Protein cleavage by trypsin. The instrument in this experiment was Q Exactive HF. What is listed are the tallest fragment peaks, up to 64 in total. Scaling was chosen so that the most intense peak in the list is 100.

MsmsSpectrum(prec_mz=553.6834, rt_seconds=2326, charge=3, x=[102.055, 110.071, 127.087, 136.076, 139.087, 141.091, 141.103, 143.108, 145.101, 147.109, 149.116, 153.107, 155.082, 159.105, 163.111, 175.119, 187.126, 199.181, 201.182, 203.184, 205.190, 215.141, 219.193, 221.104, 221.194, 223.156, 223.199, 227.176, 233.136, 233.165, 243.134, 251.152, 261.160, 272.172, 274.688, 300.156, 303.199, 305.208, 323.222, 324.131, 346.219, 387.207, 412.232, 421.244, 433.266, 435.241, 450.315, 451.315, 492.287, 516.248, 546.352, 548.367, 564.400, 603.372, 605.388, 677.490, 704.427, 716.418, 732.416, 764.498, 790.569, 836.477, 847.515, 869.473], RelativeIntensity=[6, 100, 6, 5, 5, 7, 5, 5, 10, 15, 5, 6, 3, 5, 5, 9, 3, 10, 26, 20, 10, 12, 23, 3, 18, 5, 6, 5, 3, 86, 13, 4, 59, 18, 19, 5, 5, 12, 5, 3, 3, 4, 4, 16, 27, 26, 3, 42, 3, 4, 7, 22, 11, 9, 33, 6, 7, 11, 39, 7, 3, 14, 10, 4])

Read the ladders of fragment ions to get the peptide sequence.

Neutral mass 1658.028 Da (precursor m/z 553.6834, 3+).

y series, read from the C-terminus, starting from water plus a proton (19.018):
y1 451.315: +432.297 = K(+304.21)
y2 564.400: +113.085 = L/I
y3 677.490: +113.090 = L/I
y4 790.569: +113.079 = L/I
Gap between the last y ion and the whole peptide (MH+): 868.47 = a gap (residues unknown)

In the b series, reading runs from the N-terminus and begins at a proton (1.007):
b1 433.266: +432.259 = Q with the terminal +304.21
b2 546.352: +113.086 = L/I
b3 603.372: +57.020 = G
b4 732.416: +129.044 = E
b5 869.473: +137.057 = H

The spectrum is assigned to [+304.2054]-QIGEHLLLK[+304.2054], calculated mass 1658.034 Da. The steps do not tell L from I, so the letters chosen there are not shown by the ladders.

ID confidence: near certain, 99%
Peak labels:
110.071  immonium H
451.315  y_1
732.416  b_4
433.266  b_1
435.241  b_5++
564.400  y_2
603.372  b_3
546.352  b_2
677.490  y_3
102.055  immonium E
300.156  int. IGE
869.473  b_5
324.131  int. GEH
790.569  y_4